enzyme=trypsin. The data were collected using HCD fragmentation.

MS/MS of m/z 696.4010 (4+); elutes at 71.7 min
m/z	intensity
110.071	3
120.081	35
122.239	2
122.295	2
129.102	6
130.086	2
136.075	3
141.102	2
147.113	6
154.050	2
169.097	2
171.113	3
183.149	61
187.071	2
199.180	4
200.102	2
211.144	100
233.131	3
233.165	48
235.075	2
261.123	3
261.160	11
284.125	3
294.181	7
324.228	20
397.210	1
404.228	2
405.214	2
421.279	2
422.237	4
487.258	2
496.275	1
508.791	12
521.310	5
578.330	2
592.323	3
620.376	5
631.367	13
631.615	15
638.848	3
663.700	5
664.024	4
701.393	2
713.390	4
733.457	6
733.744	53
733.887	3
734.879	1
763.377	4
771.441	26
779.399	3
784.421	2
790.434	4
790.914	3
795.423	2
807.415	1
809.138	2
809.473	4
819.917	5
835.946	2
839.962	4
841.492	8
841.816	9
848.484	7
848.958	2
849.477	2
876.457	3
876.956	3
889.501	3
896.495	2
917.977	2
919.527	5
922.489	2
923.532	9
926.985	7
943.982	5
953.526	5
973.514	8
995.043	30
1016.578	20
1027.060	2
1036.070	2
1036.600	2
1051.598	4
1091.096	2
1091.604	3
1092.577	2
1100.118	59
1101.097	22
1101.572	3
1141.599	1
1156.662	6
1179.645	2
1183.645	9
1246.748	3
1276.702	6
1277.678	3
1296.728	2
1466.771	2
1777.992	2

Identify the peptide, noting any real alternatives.
FIPLIPIPERTTKPYPADIVVQFK
Est. probability: 99%

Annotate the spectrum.
internal IP = 211.144 | internal IP-CO = 183.149 | y19^2 = 1100.118 | y19^3 = 733.744 | a2 = 233.165 | imm. F = 120.081 | y17^2 = 995.043 | y20^3 = 771.441 | internal IPL = 324.228 | y9 = 1016.578 | y22^4+i = 631.615 | y22^4 = 631.367 | y9^2 = 508.791 | b2 = 261.160 | b16-H2O^2 = 923.532 | y22^3 = 841.492 | y7 = 848.484 | y2 = 294.181 | y20^2 = 1156.662 | y1-H2O = 129.102 | y6 = 733.457 | y11 = 1276.702 | y1 = 147.113 | y8 = 919.527 | y17^3 = 663.700 | y4 = 521.310 | y5 = 620.376 | y3 = 422.237 | y21^3+i = 809.473 | y18^2 = 1051.598 | internal PERTTK = 713.390 | y11^2 = 638.848 | y19-NH3^2 = 1091.604 | internal PY = 261.123 | internal PY-CO = 233.131 | imm. Y = 136.075 | internal PAD = 284.125 | y1-NH3 = 130.086 | y10 = 1179.645 | internal PLIP = 421.279 | y19-H2O^2 = 1091.096 | y3-NH3 = 405.214 | y3-H2O = 404.228 | y21^3 = 809.138 | internal PA = 169.097 | internal PA-CO = 141.102 | y18^3 = 701.393 | internal AD = 187.071 | y14-NH3^2 = 795.423 | internal PADIV = 496.275 | internal PADI = 397.210